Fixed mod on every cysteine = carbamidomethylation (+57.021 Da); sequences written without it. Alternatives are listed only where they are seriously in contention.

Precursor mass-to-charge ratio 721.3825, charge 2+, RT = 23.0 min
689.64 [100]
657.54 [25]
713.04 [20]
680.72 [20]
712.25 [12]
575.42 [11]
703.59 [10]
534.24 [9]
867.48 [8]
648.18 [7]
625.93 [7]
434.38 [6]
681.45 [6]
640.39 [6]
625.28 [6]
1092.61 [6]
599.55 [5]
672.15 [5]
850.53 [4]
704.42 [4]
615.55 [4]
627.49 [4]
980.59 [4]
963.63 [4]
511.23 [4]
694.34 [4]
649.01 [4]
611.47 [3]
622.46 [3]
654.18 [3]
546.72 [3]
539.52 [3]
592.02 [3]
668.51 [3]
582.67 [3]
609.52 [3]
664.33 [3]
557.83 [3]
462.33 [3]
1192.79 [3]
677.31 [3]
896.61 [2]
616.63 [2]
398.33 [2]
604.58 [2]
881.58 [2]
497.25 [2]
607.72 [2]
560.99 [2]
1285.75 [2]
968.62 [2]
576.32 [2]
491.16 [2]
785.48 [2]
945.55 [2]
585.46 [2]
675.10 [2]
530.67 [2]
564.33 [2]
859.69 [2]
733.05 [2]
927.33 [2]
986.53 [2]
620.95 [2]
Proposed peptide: RPQDRVDLPAM[Oxidation]K
How sure: confident
Calculated mass: 1440.7507 Da
Neutral mass: 1440.750 Da
Assignments:
689.64 [100] unknown
657.54 [25] unknown
713.04 [20] unknown
680.72 [20] unknown
712.25 [12] p-H2O 2+
575.42 [11] y5
703.59 [10] unknown
534.24 [9] unknown
867.48 [8] b7
648.18 [7] unknown
625.93 [7] unknown
434.38 [6] unknown
681.45 [6] unknown
640.39 [6] unknown
625.28 [6] unknown
1092.61 [6] unknown
599.55 [5] unknown
672.15 [5] unknown
850.53 [4] b7-NH3
704.42 [4] unknown
615.55 [4] unknown
627.49 [4] unknown
980.59 [4] b8
963.63 [4] b8-NH3
511.23 [4] unknown
694.34 [4] unknown
649.01 [4] unknown
611.47 [3] unknown
622.46 [3] unknown
654.18 [3] unknown
546.72 [3] unknown
539.52 [3] unknown
592.02 [3] unknown
668.51 [3] unknown
582.67 [3] unknown
609.52 [3] unknown
664.33 [3] unknown
557.83 [3] unknown
462.33 [3] y4
1192.79 [3] unknown
677.31 [3] unknown
896.61 [2] unknown
616.63 [2] unknown
398.33 [2] unknown
604.58 [2] unknown
881.58 [2] unknown
497.25 [2] b4
607.72 [2] unknown
560.99 [2] unknown
1285.75 [2] y11
968.62 [2] unknown
576.32 [2] y5 iso1
491.16 [2] unknown
785.48 [2] unknown
945.55 [2] y8
585.46 [2] unknown
675.10 [2] unknown
530.67 [2] unknown
564.33 [2] unknown
859.69 [2] unknown
733.05 [2] unknown
927.33 [2] unknown
986.53 [2] unknown
620.95 [2] unknown

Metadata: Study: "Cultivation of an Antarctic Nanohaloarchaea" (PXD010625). Recorded for this sample: run type: fraction series; organism: Candidatus Nanohaloarchaeum antarcticus with Halorubrum lacusprofundi (enrichment co-culture); material: cells (whole cell protein extract); extract: SDS-PAGE gel slice, in-gel trypsin digest; fraction: gel slice 95-175 kDa. The peptides come from proteins digested with trypsin. MS used: Orbitrap Fusion Lumos. Fragment tolerance: 0.5 m/z.